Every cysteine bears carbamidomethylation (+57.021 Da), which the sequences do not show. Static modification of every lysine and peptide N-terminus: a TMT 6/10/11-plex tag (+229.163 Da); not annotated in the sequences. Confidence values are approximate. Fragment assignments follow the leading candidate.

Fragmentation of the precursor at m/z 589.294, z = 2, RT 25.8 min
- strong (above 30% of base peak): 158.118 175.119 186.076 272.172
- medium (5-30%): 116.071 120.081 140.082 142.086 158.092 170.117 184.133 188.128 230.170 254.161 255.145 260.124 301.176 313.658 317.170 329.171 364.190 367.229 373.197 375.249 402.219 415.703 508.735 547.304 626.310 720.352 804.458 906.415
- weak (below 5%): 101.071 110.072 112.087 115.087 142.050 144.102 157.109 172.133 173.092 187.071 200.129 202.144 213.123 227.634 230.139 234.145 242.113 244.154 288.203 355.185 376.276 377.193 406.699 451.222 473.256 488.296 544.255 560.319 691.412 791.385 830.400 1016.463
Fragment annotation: 175.119 -> y1 +R, 272.172 -> y2 +P, 402.219 -> b2 +GD, 473.256 -> b3 +A, 720.352 -> b5 +GW[Trp->Kynurenin], 791.385 -> b6 +A, 906.415 -> b7 +D, 157.109 -> y1-18, 158.092 -> y1-17, 254.161 -> y2-18, 255.145 -> y2-17, 112.087 -> imm R-17, 230.170 -> tag ion
Plausible peptides:
  GDAGW[Trp->Kynurenin]ADPR (strong)
PTMs: oxidation to kynurenine on W5
Theoretical neutral mass: 1176.5726 Da
Intensity explained: 36%
Protein: Inhibitor of nuclear factor kappa-B kinase-interacting protein (Ikbip, Q9DBZ1)
Species: Mus musculus
Order taken from the database: G1-D2, G4-W5

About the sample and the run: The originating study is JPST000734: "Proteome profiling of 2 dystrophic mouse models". Sampled organism(s): Mus musculus. Recorded for this sample: strain: C57BL/6 background; material: tibialis anterior muscle; health: mixed: healthy and Duchenne muscular dystrophy models; time: 16 weeks of age; multiplexed genotypes: wild type, mdx, mdx52 (3 mice each); fraction: IEF fraction 19. The protein sample was treated with trypsin for digestion. Note that the data were acquired on Q Exactive with HCD fragmentation.